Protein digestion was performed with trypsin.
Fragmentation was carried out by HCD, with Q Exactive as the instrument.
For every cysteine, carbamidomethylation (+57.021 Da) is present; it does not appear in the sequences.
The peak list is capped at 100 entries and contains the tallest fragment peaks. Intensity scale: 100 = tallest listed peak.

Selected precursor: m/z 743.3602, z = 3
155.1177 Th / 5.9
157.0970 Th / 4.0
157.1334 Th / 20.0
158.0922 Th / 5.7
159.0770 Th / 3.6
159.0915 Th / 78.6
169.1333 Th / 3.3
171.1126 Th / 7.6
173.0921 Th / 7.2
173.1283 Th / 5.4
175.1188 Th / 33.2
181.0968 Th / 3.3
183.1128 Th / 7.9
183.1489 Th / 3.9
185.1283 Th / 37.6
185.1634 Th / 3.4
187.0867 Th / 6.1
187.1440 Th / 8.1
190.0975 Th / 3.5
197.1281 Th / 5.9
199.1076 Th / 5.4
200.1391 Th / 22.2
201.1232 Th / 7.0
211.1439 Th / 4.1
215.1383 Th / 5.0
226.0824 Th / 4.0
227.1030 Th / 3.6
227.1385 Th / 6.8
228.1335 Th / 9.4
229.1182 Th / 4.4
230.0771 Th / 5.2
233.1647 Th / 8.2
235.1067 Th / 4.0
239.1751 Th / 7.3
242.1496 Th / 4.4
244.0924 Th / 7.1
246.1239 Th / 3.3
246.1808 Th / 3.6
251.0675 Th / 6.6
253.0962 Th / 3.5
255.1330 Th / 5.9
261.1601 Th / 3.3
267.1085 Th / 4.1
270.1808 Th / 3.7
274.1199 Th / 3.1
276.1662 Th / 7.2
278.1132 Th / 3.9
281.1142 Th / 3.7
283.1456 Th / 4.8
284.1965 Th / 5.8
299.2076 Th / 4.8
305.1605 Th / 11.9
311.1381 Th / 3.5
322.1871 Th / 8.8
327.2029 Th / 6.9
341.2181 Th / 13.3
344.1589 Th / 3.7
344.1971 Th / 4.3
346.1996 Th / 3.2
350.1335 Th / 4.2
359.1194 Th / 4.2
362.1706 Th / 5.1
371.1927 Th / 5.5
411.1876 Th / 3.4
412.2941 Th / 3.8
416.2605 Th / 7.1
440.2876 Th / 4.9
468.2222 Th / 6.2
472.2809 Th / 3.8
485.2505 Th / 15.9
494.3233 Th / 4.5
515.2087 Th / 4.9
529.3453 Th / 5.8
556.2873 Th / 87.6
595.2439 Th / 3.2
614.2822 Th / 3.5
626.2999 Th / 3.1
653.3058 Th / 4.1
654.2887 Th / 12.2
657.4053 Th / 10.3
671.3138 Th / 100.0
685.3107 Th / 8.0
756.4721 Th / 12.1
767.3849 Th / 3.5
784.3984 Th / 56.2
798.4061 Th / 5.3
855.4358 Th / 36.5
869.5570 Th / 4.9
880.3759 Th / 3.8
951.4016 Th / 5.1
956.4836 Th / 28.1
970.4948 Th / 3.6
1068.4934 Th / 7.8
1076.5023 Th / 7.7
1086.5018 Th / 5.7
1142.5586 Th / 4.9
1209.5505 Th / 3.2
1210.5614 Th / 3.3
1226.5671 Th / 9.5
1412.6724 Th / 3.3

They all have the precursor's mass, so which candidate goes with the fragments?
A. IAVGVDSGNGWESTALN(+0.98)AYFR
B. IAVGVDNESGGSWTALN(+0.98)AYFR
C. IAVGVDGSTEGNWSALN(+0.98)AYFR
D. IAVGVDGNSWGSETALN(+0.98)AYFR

Pick B, IAVGVDNESGGSWTALN(+0.98)AYFR.

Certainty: 99%
Fragment ions: 671.31 (y5), 556.29 (y4), 159.09 (Imm-W), 784.40 (y6), 185.13 (b2), 855.44 (y7), 175.12 (y1), 956.48 (y8), 157.13 (a2), 485.25 (y3), 341.22 (b4), 654.29 (y5-NH3), 305.16 (y2-NH3), 228.13 (internal AVG), 322.19 (y2), 1068.49 (b12-H2O), 171.11 (internal AV), 173.09 (internal TA), 244.09 (internal NE), 201.12 (internal LN(+0.98)-CO), 327.20 (internal AVGV), 468.22 (y3-NH3), 284.20 (b3), 1086.50 (b12), 158.09 (y1-NH3), 371.19 (internal VGVD), 798.41 (b8), 230.08 (internal DN), 1142.56 (y9), 440.29 (b5), 283.15 (internal YF-CO), 229.12 (internal LN(+0.98)), 359.12 (internal DNE), 350.13 (internal N(+0.98)AY), 235.11 (internal AY), 157.10 (internal VG), 226.08 (internal NE-H2O), 412.29 (a5), 311.14 (internal YF), 246.12 (internal SW-CO), 274.12 (internal SW)